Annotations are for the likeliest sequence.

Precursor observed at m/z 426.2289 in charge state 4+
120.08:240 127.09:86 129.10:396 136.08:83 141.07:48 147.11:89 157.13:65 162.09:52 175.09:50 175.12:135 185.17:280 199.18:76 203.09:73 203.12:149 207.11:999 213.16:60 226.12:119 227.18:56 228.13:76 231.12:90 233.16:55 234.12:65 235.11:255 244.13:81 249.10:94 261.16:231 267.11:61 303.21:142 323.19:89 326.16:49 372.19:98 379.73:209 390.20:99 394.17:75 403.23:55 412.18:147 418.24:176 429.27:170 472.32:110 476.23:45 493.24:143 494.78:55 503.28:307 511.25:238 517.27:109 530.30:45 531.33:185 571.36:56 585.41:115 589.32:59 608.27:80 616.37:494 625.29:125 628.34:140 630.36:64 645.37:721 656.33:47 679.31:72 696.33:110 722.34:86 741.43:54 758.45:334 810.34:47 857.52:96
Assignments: 147.11 y1 +K; 303.21 y2 +R; 418.24 y3 +D; 531.33 y4 +I; 645.37 y5 +N; 323.19 y5^2+; 758.45 y6 +I; 379.73 y6^2+; 857.52 y7 +V; 429.27 y7^2+; 494.78 y8^2+ +M; 530.30 y9^2+ +A; 129.10 y1-18; 628.34 y5-17; 741.43 y6-17; 412.18 b4-18; 511.25 b5-18; 625.29 b6-18; 696.33 b7-18
Shortlist:
* EGDKVNAMVINIDRK (prob. 99%)
Modifications: none
Theoretical neutral mass: 1700.8880 Da
Error: -0.9 ppm
Observed mass: 1700.886 Da
Order taken from the database: E1-N6

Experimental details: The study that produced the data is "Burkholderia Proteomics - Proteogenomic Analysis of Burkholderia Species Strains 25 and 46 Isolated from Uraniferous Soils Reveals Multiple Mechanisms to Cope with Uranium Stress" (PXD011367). Organism: Burkholderia sp. H5.7(2011). The proteins had been digested by trypsin. Instrument: Q Exactive.